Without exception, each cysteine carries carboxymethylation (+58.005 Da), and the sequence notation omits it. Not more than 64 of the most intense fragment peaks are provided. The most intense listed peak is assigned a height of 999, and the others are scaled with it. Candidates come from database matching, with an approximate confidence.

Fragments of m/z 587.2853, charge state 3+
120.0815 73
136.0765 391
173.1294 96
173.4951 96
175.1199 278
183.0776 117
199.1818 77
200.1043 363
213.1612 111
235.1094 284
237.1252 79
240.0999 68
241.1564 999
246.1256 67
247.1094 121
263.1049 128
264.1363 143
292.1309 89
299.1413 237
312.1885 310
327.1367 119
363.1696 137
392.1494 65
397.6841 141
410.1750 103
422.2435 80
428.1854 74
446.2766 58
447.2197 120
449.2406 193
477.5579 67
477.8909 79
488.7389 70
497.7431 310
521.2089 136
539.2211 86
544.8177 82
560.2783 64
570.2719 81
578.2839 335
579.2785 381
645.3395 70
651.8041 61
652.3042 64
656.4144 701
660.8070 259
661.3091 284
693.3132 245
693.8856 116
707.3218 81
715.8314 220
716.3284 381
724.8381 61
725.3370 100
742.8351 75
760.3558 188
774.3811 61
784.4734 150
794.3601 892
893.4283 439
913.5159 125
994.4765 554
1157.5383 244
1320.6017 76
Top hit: [+27.9949]-VLAQYYTVTDEHHR
Assignment confidence: more likely than not, 80%
Next best: n/a
Measured neutral mass: 1758.834 Da
Ion assignments: 136.0765 = imm. Y | 175.1199 = y1 | 200.1043 = internal AQ | 213.1612 = a2 | 241.1564 = b2 | 264.1363 = internal QY-28 | 292.1309 = internal QY | 299.1413 = internal YY-28 | 327.1367 = internal YY | 363.1696 = internal AQY | 397.6841 = y6^2 | 410.1750 = internal YYT-18 | 422.2435 = b4-18 | 428.1854 = internal YYT | 447.2197 = y7^2 | 449.2406 = y3 | 488.7389 = y8-18^2 | 497.7431 = y8^2 | 560.2783 = y4-18 | 570.2719 = y9-18^2 | 578.2839 = y4 | 579.2785 = y9^2 | 651.8041 = y10-18^2 | 652.3042 = y10-18^2 13C | 660.8070 = y10^2 | 661.3091 = y10^2 13C | 693.3132 = y5 | 715.8314 = b12-18^2 | 716.3284 = b12-17^2 | 724.8381 = b12^2 | 725.3370 = b12^2 13C | 760.3558 = y12^2 | 794.3601 = y6 | 893.4283 = y7 | 994.4765 = y8 | 1157.5383 = y9 | 1320.6017 = y10

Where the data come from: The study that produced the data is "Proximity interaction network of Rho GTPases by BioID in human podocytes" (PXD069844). Taxon: Homo sapiens. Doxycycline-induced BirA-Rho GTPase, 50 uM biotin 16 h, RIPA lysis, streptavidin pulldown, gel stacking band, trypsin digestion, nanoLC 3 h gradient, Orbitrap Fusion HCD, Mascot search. Recorded for this sample: material: immortalized podocytes, streptavidin pulldown; treatment: BioID bait Rac1; genotype: wild type. The enzyme used for digestion was trypsin. The experiment used Orbitrap Fusion as its mass spectrometer.